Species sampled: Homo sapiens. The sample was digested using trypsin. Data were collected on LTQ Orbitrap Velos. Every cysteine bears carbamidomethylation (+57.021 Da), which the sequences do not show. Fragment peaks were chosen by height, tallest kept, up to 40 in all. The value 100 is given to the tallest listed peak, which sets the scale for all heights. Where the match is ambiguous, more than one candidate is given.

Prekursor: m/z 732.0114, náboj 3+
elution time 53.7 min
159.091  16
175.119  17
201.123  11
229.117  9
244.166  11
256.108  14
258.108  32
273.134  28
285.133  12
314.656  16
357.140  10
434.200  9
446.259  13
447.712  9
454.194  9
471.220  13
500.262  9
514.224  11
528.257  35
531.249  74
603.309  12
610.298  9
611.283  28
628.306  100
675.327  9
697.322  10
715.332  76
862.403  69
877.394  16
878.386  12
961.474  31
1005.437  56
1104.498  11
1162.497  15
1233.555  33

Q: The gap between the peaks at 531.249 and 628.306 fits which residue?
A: The residue matching the gap of 97.057 is proline (P), residue mass 97.053.

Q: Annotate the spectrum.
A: y1 +R (175.119), y4 +GSD (434.200), y5 +P (531.249), y6 +P (628.306), y6^2 (314.656), y7 +S (715.332), y8 +F (862.403), y9 +V (961.474), b5 (528.257), b6 +F (675.327), b8 +SD (877.394), b9 +Q (1005.437), b10 +V (1104.498), b11 +E (1233.555), y5-17 (514.224), y6-18 (610.298), y6-17 (611.283), y7-18 (697.322), a5 (500.262), VE-28 internal (201.123), VE internal (229.117), HF internal (285.133), PGSD internal (357.140), PPGSD internal (454.194)

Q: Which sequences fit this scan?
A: YGGLHFSDQVEVFSPPGSDR, probability 0.99

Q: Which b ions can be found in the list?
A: b5, b6, b8, b9, b10 and b11.

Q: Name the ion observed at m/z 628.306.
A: Identity of m/z 628.306: y6 - the last 6 residues (PPGSDR), charge 1+.

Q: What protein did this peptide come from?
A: Collagen alpha-2(VI) chain (COL6A2, P12110), residues 96 to 115.